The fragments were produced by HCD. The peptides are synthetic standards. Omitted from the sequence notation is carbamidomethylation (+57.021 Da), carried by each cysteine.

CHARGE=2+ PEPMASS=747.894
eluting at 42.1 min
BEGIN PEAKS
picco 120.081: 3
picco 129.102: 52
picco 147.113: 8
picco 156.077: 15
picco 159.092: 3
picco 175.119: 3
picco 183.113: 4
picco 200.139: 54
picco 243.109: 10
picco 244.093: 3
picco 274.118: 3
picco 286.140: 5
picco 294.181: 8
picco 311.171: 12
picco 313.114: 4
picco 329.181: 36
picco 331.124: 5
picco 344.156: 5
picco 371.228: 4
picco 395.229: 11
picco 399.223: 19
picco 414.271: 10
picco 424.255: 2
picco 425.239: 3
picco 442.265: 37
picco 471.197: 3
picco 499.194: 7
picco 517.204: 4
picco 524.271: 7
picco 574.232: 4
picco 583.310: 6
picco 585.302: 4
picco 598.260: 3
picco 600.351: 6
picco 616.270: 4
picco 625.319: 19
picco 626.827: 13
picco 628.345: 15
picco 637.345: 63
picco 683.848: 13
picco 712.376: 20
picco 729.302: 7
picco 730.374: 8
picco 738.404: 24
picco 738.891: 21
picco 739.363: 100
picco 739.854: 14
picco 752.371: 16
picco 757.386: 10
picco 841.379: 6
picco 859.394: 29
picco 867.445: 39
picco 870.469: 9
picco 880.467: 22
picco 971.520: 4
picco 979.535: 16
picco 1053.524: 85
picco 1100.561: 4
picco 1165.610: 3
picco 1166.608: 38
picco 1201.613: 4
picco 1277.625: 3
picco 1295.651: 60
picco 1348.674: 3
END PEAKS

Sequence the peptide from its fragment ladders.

The uncharged mass of the precursor at m/z 747.894 (2+) is 1493.773 Da.

The y ladder begins at 19.018 (water plus a proton) and is read from the C-terminus:
y1 147.113: +128.095 = K
y2 294.181: +147.068 = F
y3 395.229: +101.048 = T
y4 524.271: +129.042 = E
y5 625.319: +101.048 = T
y6 738.404: +113.085 = L/I
y7 867.445: +129.041 = E
y8 1053.524: +186.079 = W
y9 1166.608: +113.084 = L/I
y10 1295.651: +129.043 = E
Delta mass, final y ion to intact peptide (MH+): 199.13 = perhaps A + K (order unknown)

b series (read from the N-terminus; start 1.007, a proton):
b2 200.139: +199.132 = perhaps A + K (order unknown)
b3 329.181: +129.042 = E
b4 442.265: +113.084 = L/I
b5 628.345: +186.080 = W
b6 757.386: +129.041 = E
b7 870.469: +113.083 = L/I
b8 971.520: +101.051 = T
b9 1100.561: +129.041 = E
b10 1201.613: +101.052 = T
b11 1348.674: +147.061 = F
Taking water and the last b ion from MH+ leaves 128.10 = K

Result: <gap 199.132>ELWELTETFK, incomplete where a mass is shown. Mass does not tell L from I, so L stands for either.

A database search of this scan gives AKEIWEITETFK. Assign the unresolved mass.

199.132 = AK (calculated 199.132)
Total: 1493.777 Da calculated, 1493.773 Da from the precursor.

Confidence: almost certain, 99%
Interpreted peaks:
147.113  y1
294.181  y2
395.229  y3
524.271  y4
625.319  y5
738.404  y6
867.445  y7
1053.524  y8
1166.608  y9
1295.651  y10
712.376  y11²⁺
200.139  b2
329.181  b3
442.265  b4
628.345  b5
757.386  b6
870.469  b7
971.520  b8
1100.561  b9
1201.613  b10
1348.674  b11
129.102  y1-H2O
183.113  b2-NH3
311.171  b3-H2O
424.255  b4-H2O
425.239  b4-NH3
414.271  a4
600.351  a5
738.891  prec-H2O²⁺
371.228  int(KEI)
120.081  immonium F
159.092  immonium W
Apparently also in the isolation window: ENSWVKDPFAFR, charge 2, m/z 748.37; its peaks: y1 175.119, b2 244.093, b3 331.124, b4 517.204, b5 616.270, y5 637.345, y6 752.371, b7 859.394, y7 880.467, y8 979.535, y9 1165.610